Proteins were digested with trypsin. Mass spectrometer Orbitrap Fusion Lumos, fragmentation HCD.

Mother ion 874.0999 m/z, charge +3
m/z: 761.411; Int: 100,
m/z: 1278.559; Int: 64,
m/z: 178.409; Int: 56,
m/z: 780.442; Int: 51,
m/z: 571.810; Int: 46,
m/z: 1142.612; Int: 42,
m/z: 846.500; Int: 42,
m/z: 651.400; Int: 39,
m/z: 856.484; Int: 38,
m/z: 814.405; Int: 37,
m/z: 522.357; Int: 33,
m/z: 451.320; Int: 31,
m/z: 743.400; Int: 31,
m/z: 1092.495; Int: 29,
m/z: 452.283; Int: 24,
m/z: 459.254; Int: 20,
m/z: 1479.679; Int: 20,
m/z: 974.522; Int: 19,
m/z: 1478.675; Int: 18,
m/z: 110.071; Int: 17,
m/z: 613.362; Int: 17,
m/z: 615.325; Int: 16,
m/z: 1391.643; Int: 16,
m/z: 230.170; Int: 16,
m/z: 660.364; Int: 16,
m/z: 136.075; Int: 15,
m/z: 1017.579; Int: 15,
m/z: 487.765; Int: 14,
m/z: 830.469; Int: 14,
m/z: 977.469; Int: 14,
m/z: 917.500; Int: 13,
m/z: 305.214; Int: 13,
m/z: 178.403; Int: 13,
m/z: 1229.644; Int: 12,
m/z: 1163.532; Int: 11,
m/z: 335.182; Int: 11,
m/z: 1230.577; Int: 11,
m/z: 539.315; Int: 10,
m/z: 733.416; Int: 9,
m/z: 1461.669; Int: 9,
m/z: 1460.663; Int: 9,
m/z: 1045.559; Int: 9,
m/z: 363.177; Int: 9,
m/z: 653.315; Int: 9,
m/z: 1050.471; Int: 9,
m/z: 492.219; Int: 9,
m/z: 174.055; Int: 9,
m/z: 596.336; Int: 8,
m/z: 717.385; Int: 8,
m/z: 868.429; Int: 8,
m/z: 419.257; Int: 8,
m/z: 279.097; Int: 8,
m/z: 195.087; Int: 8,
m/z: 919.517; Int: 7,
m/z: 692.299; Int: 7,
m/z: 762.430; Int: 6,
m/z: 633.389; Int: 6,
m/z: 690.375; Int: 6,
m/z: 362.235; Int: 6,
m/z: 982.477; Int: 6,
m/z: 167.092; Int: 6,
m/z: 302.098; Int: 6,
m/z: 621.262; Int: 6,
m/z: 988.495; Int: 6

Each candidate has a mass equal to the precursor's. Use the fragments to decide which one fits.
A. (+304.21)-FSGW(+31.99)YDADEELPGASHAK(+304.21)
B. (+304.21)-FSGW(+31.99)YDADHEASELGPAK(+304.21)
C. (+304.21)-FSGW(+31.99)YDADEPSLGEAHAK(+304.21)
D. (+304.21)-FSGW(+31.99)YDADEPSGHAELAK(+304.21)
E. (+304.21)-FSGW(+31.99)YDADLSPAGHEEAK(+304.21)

Option: E; peptide: (+304.21)-FSGW(+31.99)YDADLSPAGHEEAK(+304.21).

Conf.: high, 90%
Fragment annotation:
imm H	110.071
imm Y	136.075
internal GH-CO	167.092
internal GH	195.087
internal YD	279.097
internal DAD	302.098
cleaved tag	305.214
internal PAGH	363.177
y1	451.320
b1	452.283
y5++	459.254
y6++	487.765
internal PAGHE	492.219
y2	522.357
b2	539.315
y8++	571.810
b3	596.336
y9++	615.325
internal PAGHEE	621.262
y3-H2O	633.389
y3	651.400
y4-H2O	762.430
y4	780.442
b4	814.405
precursor-NH3+++	868.429
y5	917.500
y6	974.522
b5	977.469
y7	1045.559
b6	1092.495
y8	1142.612
b7	1163.532
y9	1229.644
b8	1278.559
b9	1391.643
b10-H2O	1460.663
b10-H2O M+1	1461.669
b10	1478.675
b10 M+1	1479.679